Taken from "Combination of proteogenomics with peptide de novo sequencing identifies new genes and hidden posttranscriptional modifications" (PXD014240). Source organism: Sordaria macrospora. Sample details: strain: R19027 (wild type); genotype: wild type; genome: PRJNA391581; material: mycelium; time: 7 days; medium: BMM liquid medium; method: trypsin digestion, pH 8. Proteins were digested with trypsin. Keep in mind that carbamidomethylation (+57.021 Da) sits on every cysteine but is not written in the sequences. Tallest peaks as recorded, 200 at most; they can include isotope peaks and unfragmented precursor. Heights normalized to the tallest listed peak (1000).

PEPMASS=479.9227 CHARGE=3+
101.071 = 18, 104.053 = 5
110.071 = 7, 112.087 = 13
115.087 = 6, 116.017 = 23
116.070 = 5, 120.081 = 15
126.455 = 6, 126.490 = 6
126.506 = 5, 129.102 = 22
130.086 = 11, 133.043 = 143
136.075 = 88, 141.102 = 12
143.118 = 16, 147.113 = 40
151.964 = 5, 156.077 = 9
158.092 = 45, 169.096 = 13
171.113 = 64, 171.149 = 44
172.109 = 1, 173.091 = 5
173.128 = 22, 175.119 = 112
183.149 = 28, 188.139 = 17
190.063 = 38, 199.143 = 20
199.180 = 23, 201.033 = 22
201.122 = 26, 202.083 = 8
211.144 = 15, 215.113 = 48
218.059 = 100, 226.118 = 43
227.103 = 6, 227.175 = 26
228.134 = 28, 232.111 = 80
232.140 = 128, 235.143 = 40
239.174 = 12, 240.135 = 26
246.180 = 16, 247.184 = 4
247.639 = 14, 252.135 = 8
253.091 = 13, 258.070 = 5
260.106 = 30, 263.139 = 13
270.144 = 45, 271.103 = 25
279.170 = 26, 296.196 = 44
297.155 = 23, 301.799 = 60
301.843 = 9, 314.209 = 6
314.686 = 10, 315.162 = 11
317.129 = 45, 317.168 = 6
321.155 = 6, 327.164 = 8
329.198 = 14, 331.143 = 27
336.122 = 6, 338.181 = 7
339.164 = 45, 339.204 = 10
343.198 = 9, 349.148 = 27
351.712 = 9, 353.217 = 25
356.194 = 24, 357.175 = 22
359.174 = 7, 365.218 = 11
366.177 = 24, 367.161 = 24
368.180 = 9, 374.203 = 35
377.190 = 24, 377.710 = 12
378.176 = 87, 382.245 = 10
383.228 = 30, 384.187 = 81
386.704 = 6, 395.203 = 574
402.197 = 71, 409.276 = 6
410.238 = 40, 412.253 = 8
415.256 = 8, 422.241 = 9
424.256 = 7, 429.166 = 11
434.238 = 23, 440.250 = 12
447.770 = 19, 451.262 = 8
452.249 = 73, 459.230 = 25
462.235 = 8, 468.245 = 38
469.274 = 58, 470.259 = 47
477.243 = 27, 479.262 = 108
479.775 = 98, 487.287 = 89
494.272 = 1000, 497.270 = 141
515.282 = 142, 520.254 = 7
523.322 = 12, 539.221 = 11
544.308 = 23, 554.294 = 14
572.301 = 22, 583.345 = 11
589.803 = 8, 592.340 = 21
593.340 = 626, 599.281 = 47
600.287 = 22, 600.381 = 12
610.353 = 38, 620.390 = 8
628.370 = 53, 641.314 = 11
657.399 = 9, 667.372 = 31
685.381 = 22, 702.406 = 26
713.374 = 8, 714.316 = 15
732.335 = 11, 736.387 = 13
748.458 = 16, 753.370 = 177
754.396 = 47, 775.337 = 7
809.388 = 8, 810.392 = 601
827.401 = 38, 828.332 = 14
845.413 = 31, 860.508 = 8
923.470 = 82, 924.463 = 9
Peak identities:
175.119	y1
232.140	y2
395.203	y3
494.272	y4
247.639	y4²⁺
593.340	y5
753.370	y6
377.190	y6²⁺
810.392	y7
923.470	y8
171.113	b2
228.134	b3
315.162	b4
402.197	b5
515.282	b6
628.370	b7
685.381	b8
845.413	b9
158.092	y1-NH3
215.113	y2-NH3
378.176	y3-NH3
477.243	y4-NH3
297.155	b4-H2O
384.187	b5-H2O
497.270	b6-H2O
610.353	b7-H2O
667.372	b8-H2O
827.401	b9-H2O
143.118	a2
374.203	a5
487.287	a6
171.149	VV-CO internal
173.128	SL-CO internal
190.063	GC-CO internal
199.143	VV internal
199.180	LL-CO internal
201.122	SL internal
202.083	GGS internal
218.059	GC internal
227.175	LL internal
232.111	CV-CO internal
235.143	VY-CO internal
260.106	CV internal
263.139	VY internal
296.196	SLL-H2O internal
314.209	SLL internal
317.129	GCV internal
331.143	LGC internal
359.174	CVV internal
112.087	immonium R-NH3
133.043	immonium C(cam)
136.075	immonium Y
Call: LGGSSLLGCVVYGR
Reliability: firm
PTMs: only the fixed ones
Chemical formula: C62H104N18O19S
Calculated monoisotopic mass: 1436.7446 Da
Precursor error: +1.2 ppm
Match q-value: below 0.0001
Protein: fumarate reductase (NADH) (SMACR_05782, A0A8S8ZKZ3)
Protein positions: 440-453
Measured neutral mass: 1436.746 Da